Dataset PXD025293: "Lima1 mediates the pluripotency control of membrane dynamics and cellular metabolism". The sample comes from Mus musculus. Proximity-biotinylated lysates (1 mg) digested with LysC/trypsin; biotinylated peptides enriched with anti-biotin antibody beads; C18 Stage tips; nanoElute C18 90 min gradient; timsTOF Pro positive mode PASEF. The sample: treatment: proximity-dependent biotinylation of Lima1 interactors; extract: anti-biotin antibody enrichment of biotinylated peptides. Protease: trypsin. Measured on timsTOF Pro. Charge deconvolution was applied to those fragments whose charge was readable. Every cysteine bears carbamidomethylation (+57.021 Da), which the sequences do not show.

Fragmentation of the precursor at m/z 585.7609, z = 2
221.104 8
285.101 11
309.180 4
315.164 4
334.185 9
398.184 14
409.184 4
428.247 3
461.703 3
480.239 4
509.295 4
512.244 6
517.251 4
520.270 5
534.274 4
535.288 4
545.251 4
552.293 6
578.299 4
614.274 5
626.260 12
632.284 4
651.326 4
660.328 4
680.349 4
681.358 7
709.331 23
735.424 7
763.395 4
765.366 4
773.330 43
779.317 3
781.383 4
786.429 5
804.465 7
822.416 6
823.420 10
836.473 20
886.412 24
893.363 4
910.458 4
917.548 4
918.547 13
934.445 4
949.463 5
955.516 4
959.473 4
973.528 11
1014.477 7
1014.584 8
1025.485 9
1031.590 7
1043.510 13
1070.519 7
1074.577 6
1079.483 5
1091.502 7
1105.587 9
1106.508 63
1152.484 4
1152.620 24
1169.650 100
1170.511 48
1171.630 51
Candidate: M[Oxidation]HIFSM[Oxidation]NMK
Chance of being right: 98%
Modifications: oxidation on M1 and oxidation on M6
Calculated mass: 1169.5032 Da
Mass error: +3.5 ppm
Matched intensity: 32%
Bonds covered: 7 of 8
Source protein: SUMO-activating enzyme subunit 2 (Uba2, Q9Z1F9)
Position in protein: 361-369
Species: Mus musculus
Residues whose order the peaks leave open: M8-K9
Labelled peaks: y5 (626.260), y6 (773.330), y7 (886.412), y8(2+) (512.244), b2 (285.101), b3 (398.184), b4 (545.251), b5 (632.284), b6 (779.317), b7 (893.363), y6-CH4SO (709.331), y7-CH4SO (822.416), y8-CH4SO (959.473), y8-CH4SO(2+) (480.239), b2-CH4SO (221.104), b3-CH4SO (334.185), b5-H2O (614.274), precursor (1170.511)